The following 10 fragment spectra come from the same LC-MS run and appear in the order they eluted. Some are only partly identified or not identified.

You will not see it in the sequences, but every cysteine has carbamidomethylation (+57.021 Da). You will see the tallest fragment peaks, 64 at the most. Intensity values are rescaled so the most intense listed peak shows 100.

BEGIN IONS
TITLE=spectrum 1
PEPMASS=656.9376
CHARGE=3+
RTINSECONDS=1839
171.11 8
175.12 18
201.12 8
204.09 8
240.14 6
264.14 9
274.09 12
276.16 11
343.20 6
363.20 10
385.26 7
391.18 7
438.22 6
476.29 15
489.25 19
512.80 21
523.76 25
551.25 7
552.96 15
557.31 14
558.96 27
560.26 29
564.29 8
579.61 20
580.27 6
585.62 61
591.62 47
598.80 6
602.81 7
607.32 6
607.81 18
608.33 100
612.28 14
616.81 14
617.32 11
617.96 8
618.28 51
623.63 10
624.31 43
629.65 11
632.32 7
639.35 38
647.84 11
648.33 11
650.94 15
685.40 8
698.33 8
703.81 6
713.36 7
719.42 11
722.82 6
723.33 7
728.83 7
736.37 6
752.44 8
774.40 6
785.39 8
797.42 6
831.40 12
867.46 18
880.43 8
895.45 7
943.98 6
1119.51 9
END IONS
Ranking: {"ERSS[+79.9663]S[+79.9663]AS[+79.9663]PELKDGLPR": "15%", "ERS[+79.9663]S[+79.9663]SAS[+79.9663]PELKDGLPR": "10%", "ERS[+79.9663]SS[+79.9663]AS[+79.9663]PELKDGLPR": "10%"}
Same sequence; the site is what is uncertain.
Marked peaks for the first candidate: 175.12 [y1] | 385.26 [y3] | 557.31 [y5] | 685.40 [y6] | 343.20 [y6 2+] | 512.80 [y9 2+] | 650.94 [precursor-H2O 3+]

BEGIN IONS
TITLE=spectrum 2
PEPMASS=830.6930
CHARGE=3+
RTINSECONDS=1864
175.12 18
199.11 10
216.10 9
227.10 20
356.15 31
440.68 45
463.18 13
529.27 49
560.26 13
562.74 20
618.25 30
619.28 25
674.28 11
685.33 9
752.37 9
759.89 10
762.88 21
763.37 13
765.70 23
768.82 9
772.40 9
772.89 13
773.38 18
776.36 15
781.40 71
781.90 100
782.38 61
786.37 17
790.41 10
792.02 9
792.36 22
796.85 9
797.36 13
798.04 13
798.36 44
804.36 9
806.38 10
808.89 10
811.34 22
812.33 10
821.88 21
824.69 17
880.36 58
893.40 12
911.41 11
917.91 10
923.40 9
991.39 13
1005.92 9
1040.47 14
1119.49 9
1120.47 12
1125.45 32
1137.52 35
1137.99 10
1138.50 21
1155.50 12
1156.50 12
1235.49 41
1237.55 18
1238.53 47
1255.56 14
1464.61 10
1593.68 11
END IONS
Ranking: {"QSYTPDHPSELPEEPSS[+79.9663]PQER": "80%", "QSYTPDHPSELPEEPS[+79.9663]SPQER": "10%"}
Same sequence; the site is what is uncertain.
Marked peaks for the first candidate: 175.12 [y1] | 529.27 [y4] | 880.36 [y7] | 440.68 [y7 2+] | 1235.49 [y10] | 618.25 [y10 2+] | 1005.92 [y17 2+] | 1137.99 [y19 2+] | 216.10 [b2] | 1255.56 [b11] | 685.33 [y6-H3PO4] | 782.38 [y7-H3PO4] | 991.39 [y8-H2O] | 1040.47 [y9-H3PO4] | 1137.52 [y10-H3PO4] | 463.18 [b4-NH3] | 674.28 [b6-H2O] | 811.34 [b7-H2O] | 1125.45 [b10-NH3] | 562.74 [b10-H2O 2+] | 1237.55 [b11-H2O] | 1238.53 [b11-NH3] | 619.28 [b11-H2O 2+] | 1593.68 [b14-NH3] | 796.85 [b14-H2O 2+] | 824.69 [precursor-H2O 3+] | 199.11 [internal TP] | 227.10 [internal PE] | 356.15 [internal PEE]

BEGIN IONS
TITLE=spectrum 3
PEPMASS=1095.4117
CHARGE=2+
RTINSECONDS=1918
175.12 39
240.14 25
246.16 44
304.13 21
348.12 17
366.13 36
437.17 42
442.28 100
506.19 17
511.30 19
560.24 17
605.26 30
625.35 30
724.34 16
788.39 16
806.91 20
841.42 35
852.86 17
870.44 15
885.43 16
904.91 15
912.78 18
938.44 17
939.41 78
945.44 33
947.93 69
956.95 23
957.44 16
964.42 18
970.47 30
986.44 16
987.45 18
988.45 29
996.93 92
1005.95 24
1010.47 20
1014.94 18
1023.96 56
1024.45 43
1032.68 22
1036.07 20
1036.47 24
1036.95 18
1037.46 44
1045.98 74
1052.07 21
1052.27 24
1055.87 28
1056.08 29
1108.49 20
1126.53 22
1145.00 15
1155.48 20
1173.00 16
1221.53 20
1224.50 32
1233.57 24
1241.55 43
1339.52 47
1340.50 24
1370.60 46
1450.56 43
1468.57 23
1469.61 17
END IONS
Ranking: {"ASYDSVEDS[+79.9663]SESENS[+79.9663]PVAR at M+1": "90%", "ASYDSVEDSS[+79.9663]ESENS[+79.9663]PVAR at M+1": "5%"}
Same sequence; the site is what is uncertain.
Calculated monoisotopic mass: 2187.7882 Da; Share of listed intensity explained: 34%; Order taken from the database: A1-D4, S5-S9, S10-E11, S12-S15, P16-V17
Marked peaks for the first candidate: 175.12 [y1] | 246.16 [y2] | 442.28 [y4] | 939.41 [y8] | 1155.48 [y10] | 437.17 [b4] | 511.30 [y5-H3PO4] | 625.35 [y6-H3PO4] | 841.42 [y8-H3PO4] | 970.47 [y9-H3PO4] | 1224.50 [y11-H3PO4] | 1339.52 [y12-H3PO4] | 1468.57 [y13-H3PO4] | 304.13 [b3-H2O] | 506.19 [b5-H2O] | 605.26 [b6-H2O] | 348.12 [internal SYD-H2O] | 366.13 [internal SYD]

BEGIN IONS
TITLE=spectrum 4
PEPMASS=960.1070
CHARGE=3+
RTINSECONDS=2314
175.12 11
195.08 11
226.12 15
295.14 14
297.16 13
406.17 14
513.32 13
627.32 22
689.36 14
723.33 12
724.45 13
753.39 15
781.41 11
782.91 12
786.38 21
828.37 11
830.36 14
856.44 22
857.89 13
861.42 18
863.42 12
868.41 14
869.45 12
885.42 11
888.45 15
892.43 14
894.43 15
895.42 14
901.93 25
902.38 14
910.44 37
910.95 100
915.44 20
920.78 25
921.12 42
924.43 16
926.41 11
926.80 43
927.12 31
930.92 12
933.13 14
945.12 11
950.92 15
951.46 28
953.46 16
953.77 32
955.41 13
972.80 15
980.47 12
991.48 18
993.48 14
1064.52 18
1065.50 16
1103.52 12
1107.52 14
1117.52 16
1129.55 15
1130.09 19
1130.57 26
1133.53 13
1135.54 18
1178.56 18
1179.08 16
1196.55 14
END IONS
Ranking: {"QPS[+79.9663]QPTTS[+79.9663]QSLGQLQAHAASAPGSNPR at M+2": "20%", "QPS[+79.9663]QPTTSQS[+79.9663]LGQLQAHAASAPGSNPR at M+2": "20%", "QPS[+79.9663]QPTT[+79.9663]SQSLGQLQAHAASAPGSNPR at M+2": "10%", "QPS[+79.9663]QPT[+79.9663]TSQSLGQLQAHAASAPGSNPR at M+2": "10%"}
Same sequence; the site is what is uncertain.
Marked peaks for the first candidate: 175.12 [y1] | 627.32 [y6] | 856.44 [y9] | 1064.52 [y11] | 1135.54 [y12] | 781.41 [y16 2+] | 1178.56 [y23 2+] | 226.12 [b2] | 910.44 [y10-NH3] | 1129.55 [y23-H3PO4 2+] | 295.14 [b3-H3PO4] | 926.41 [b17-H3PO4 2+] | 953.77 [precursor-NH3 3+]

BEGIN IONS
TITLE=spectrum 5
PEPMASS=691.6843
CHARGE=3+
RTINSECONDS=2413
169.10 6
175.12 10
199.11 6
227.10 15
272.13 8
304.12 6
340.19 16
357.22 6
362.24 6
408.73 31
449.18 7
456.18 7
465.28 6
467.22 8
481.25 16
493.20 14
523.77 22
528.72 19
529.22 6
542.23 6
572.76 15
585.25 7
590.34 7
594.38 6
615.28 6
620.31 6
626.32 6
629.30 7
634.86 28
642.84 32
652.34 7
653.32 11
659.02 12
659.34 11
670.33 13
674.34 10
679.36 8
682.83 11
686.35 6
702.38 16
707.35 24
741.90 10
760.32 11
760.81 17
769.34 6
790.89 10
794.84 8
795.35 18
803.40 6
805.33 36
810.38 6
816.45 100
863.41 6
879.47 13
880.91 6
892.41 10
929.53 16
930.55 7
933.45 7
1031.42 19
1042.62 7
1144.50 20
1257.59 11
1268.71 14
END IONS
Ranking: {"SRPAS[+79.9663]PEPELLPELDSKK": "50%", "S[+79.9663]RPASPEPELLPELDSKK": "40%"}
Same sequence; the site is what is uncertain.
Marked peaks for the first candidate: 362.24 [y3] | 816.45 [y7] | 408.73 [y7 2+] | 929.53 [y8] | 465.28 [y8 2+] | 1042.62 [y9] | 1268.71 [y11] | 634.86 [y11 2+] | 805.33 [b7] | 1031.42 [b9] | 1144.50 [b10] | 572.76 [b10 2+] | 1257.59 [b11] | 629.30 [b11 2+] | 702.38 [y6-NH3] | 481.25 [b5-H3PO4] | 707.35 [b7-H3PO4] | 933.45 [b9-H3PO4] | 467.22 [b9-H3PO4 2+] | 523.77 [b10-H3PO4 2+] | 659.02 [precursor-H3PO4 3+] | 169.10 [internal PA] | 199.11 [internal PE-CO] | 227.10 [internal PE] | 340.19 [internal PEL]

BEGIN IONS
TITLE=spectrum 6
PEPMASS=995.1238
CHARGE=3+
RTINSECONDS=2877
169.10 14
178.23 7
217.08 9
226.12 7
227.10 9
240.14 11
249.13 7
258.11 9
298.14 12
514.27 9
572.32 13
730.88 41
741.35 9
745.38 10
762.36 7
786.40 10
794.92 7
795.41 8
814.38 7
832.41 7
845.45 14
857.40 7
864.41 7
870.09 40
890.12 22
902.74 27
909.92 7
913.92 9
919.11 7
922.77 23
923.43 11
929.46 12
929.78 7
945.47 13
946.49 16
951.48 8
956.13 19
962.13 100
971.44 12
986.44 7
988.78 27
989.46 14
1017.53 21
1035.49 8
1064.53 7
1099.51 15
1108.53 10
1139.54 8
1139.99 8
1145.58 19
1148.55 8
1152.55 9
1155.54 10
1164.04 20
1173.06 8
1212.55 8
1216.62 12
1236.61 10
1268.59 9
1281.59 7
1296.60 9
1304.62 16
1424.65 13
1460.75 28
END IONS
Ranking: {"WFGGRQITAQAWDGTTDY[+79.9663]QVEETSR at M+1": "20%", "WFGGRQITAQAWDGTTDYQVEETS[+79.9663]R at M+1": "15%", "WFGGRQITAQAWDGTTDYQVEET[+79.9663]SR at M+1": "10%", "WFGGRQITAQAWDGTT[+79.9663]DYQVEETSR at M+1": "5%"}
Same sequence; the site is what is uncertain.
Marked peaks for the first candidate: 1296.60 [y22 2+] | 845.45 [b7] | 946.49 [b8] | 1017.53 [b9] | 1145.58 [b10] | 1216.62 [b11] | 929.46 [b8-NH3] | 962.13 [precursor-H3PO4 3+] | 988.78 [precursor-H2O 3+]

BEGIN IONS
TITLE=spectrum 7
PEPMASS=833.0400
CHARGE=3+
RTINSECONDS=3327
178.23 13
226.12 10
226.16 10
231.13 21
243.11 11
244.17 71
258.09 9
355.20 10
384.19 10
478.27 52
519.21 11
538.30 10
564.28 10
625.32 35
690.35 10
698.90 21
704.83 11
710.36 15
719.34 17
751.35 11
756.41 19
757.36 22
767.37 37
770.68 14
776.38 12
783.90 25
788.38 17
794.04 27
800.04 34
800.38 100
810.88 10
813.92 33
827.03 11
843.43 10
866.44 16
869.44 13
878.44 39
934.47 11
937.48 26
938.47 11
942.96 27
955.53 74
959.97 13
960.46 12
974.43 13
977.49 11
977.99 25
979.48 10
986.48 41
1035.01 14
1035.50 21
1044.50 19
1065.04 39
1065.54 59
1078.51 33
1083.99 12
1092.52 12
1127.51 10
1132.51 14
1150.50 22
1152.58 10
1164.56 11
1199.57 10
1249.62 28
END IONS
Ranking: {"AGNS[+79.9663]DSEEDDANERVDLILEPK at M+1": "50%", "AGNSDS[+79.9663]EEDDANERVDLILEPK at M+1": "40%"}
Same sequence; the site is what is uncertain.
Marked peaks for the first candidate: 244.17 [y2] | 698.90 [y12 2+] | 756.41 [y13 2+] | 813.92 [y14 2+] | 878.44 [y15 2+] | 942.96 [y16 2+] | 986.48 [y17 2+] | 243.11 [b3] | 226.16 [y2-H2O] | 355.20 [y3-H2O] | 869.44 [y15-H2O 2+] | 1078.51 [y19-H3PO4 2+] | 800.04 [precursor-H3PO4 3+] | 827.03 [precursor-NH3 3+] | 800.38 [precursor-H3PO4 3+ 13C]

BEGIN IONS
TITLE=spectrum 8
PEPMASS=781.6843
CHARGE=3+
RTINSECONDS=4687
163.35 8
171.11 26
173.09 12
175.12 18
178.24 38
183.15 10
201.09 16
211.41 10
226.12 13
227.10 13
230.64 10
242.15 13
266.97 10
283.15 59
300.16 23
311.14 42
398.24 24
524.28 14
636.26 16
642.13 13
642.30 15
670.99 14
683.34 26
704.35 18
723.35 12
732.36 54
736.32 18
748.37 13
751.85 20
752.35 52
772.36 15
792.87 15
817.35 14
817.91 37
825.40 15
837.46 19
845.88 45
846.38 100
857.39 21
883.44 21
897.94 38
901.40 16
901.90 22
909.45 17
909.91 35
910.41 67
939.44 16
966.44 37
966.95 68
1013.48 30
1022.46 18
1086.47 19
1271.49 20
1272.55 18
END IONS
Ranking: {"AVEAEEELTVAYGYDHS[+79.9663]PPGK at M+1": "40%", "AVEAEEELTVAY[+79.9663]GYDHSPPGK at M+1": "35%", "AVEAEEELTVAYGY[+79.9663]DHSPPGK at M+1": "15%"}
Same sequence; the site is what is uncertain.
Marked peaks for the first candidate: 398.24 [y4] | 817.35 [y7] | 636.26 [y11 2+] | 736.32 [y13 2+] | 792.87 [y14 2+] | 857.39 [y15 2+] | 1086.47 [y19 2+] | 171.11 [b2] | 300.16 [b3] | 939.44 [y9-H3PO4]

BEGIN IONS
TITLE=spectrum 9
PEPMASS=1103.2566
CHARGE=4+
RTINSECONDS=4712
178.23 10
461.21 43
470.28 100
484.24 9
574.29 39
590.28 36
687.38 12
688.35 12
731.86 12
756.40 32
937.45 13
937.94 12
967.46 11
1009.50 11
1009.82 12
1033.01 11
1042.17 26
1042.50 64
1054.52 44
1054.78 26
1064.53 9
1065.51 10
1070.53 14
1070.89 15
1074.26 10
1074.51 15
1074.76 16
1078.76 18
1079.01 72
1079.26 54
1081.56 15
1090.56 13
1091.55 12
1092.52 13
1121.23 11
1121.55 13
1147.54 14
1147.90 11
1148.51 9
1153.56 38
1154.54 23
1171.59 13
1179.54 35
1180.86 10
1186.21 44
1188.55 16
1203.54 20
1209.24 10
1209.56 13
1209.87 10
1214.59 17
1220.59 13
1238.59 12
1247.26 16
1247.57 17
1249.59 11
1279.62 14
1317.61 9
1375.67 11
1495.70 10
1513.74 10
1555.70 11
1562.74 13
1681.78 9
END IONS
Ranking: {"SPFEIIS[+79.9663]PPAS[+79.9663]PPEMTGQRVPSAPGQESPVPDTKST[+79.9663]PPTR": "40%", "SPFEIIS[+79.9663]PPAS[+79.9663]PPEMTGQRVPSAPGQESPVPDTKS[+79.9663]TPPTR": "25%", "SPFEIIS[+79.9663]PPAS[+79.9663]PPEMTGQRVPSAPGQESPVPDT[+79.9663]KSTPPTR": "10%"}
Same sequence; the site is what is uncertain.
Marked peaks for the first candidate: 470.28 [y4] | 967.46 [y8] | 484.24 [y8 2+] | 1179.54 [y10] | 590.28 [y10 2+] | 1375.67 [y12] | 688.35 [y12 2+] | 731.86 [y13 2+] | 937.45 [y17 2+] | 1009.82 [y28 3+] | 1562.74 [y29 2+] | 1042.17 [y29 3+] | 1681.78 [y31 2+] | 1186.21 [y33 3+] | 461.21 [b4] | 574.29 [b5] | 687.38 [b6] | 1317.61 [b24 2+] | 1081.56 [y10-H3PO4] | 1513.74 [y29-H3PO4 2+] | 756.40 [b7-H3PO4] | 1188.55 [b11-H3PO4] | 1092.52 [b20-H3PO4 2+] | 1078.76 [precursor-H3PO4 4+] | 1042.50 [y29 3+ 13C] | 1079.01 [precursor-H3PO4 4+ 13C] | 1079.26 [precursor-H3PO4 4+ 13C2]

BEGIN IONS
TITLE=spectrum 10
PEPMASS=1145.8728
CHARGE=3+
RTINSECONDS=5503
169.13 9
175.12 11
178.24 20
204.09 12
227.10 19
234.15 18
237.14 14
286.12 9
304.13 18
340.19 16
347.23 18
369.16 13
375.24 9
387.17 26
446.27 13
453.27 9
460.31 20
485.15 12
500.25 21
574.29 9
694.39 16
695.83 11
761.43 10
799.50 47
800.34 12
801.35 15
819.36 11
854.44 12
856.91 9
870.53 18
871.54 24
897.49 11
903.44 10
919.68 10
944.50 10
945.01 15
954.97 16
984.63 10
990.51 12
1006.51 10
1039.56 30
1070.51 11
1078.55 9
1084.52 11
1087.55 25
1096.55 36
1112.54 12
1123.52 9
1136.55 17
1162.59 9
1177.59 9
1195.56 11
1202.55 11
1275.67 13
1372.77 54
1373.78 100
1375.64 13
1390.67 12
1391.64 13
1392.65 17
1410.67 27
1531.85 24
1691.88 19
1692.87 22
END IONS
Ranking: {"HVPASAVVS[+79.9663]SAMN[+0.9840]SAPVLGTSPS[+79.9663]SPTFTFALSR at M+1": "20%", "HVPASAVVSSAMNSAPVLGTS[+79.9663]PSS[+79.9663]PTFTFALSR at M+2": "15%", "HVPASAVVS[+79.9663]SAMNSAPVLGTSPSS[+79.9663]PTFTFALSR at M+2": "10%", "HVPASAVVSS[+79.9663]AMNSAPVLGTSPSS[+79.9663]PTFTFALSR at M+2": "5%"}
Marked peaks for the first candidate: 175.12 [y1] | 375.24 [y3] | 446.27 [y4] | 694.39 [y6] | 1039.56 [y9] | 695.83 [y12 2+] | 237.14 [b2] | 761.43 [b8]

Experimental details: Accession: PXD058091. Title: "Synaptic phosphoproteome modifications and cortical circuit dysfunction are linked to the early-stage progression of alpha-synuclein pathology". Species: Mus musculus. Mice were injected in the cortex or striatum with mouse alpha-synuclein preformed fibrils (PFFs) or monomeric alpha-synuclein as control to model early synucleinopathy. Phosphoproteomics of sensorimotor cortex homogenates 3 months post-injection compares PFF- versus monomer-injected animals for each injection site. The sample: strain: C57; material: sensorimotor cortex homogenate; treatment: alpha-synuclein preformed fibrils; time: 3 months post-injection; extract: phosphopeptide enrichment (PolyMAC). Protein cleavage by trypsin. Note that the data were acquired on Orbitrap Fusion Lumos with HCD fragmentation.